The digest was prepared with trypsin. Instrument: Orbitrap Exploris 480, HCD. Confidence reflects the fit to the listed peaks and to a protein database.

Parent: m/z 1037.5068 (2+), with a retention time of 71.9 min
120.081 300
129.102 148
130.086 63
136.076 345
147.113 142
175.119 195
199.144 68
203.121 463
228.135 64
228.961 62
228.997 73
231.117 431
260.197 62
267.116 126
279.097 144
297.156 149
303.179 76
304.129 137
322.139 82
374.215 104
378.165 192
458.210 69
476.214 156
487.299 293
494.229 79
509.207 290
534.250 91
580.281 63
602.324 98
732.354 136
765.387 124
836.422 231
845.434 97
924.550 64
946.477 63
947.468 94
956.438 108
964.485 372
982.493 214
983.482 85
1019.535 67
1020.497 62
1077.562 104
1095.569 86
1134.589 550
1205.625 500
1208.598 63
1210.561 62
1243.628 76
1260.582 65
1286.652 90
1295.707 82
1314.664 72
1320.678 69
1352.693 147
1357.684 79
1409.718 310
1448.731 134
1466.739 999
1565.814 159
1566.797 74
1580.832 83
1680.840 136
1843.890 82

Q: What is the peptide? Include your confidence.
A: MVYDVGGFAGIQAYDLAQR
Confidence: 99%

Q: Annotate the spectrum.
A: Imm-F at 120.081; Imm-Y at 136.076; y1 at 175.119; a2 at 203.121; b2 at 231.117; internal YD at 279.097; y2 at 303.179; y3 at 374.215; internal VYD at 378.165; y4 at 487.299; b4 at 509.207; y5 at 602.324; y6 at 765.387; y7 at 836.422; y8-H2O at 946.477; y8-NH3 at 947.468; y8 at 964.485; y9 at 1077.562; y10 at 1134.589; y11 at 1205.625; y12 at 1352.693; y13 at 1409.718; y14-H2O at 1448.731; y14 at 1466.739; y15 at 1565.814; y16 at 1680.840; y17 at 1843.890

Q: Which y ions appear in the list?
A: y1, y2, y3, y4, y5, y6, y7, y8, y9, y10, y11, y12, y13, y14, y15, y16 and y17.

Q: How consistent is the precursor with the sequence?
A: By calculation the m/z is 1037.5068, which means an error of 0.0 ppm.

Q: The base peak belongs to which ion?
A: The signal at m/z 1466.739 is annotated y14: the last 14 residues (GGFAGIQAYDLAQR), charge 1+.